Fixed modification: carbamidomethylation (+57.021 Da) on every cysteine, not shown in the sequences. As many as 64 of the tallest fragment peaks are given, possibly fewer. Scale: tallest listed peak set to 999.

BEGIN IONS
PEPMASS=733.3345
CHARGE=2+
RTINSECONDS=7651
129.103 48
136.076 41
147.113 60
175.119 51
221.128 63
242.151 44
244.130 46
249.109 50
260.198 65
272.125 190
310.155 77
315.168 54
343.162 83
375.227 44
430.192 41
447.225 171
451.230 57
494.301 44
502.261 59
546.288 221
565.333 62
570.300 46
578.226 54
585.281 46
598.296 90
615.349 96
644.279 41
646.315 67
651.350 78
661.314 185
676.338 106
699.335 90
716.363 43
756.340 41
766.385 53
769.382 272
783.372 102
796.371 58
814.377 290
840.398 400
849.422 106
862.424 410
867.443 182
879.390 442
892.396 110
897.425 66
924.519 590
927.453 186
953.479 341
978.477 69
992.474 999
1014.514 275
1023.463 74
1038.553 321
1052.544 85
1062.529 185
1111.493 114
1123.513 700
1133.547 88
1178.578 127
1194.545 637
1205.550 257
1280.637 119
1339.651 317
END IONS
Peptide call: DGVAMLW[Dioxidation]DVNEGK
ID confidence: good, 90%
Modified residues: dioxidation on W7; Chemical formula: C62H96N16O23S; Precursor mass error: -0.7 ppm; Matched intensity: 38%; Bond coverage: 8 of 12; Source protein: Guanine nucleotide-binding protein (BN1205_037410, A0A0F7VB49); Precursor neutral mass: 1464.654 Da
Assigned peaks: 147.11 y1 | 447.23 y4 | 546.29 y5 | 661.31 y6 | 879.39 y7 | 992.47 y8 | 1123.51 y9 | 1194.55 y10 | 272.13 b3 | 343.16 b4 | 129.10 y1-H2O | 315.17 y3-H2O | 430.19 y4-NH3 | 644.28 y6-NH3 | 244.13 a3 | 578.23 internal-MLW[Dioxidation]D

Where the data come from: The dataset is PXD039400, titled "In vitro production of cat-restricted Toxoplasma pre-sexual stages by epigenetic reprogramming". Species in the dataset: Homo sapiens and Toxoplasma gondii RH. Sample conditions: strain: RH AP2XII-1 mAID / AP2XI-2 mAID; material: infected human foreskin fibroblast cells; genotype: AP2XII-1 and AP2XI-2 conditional double knockdown (auxin-inducible degron); treatment: indole-3-acetic acid (AP2 depletion); time: 48 h; medium: DMEM with 10% fetal bovine serum. Digestion enzyme: trypsin. Data were collected on Q Exactive HF.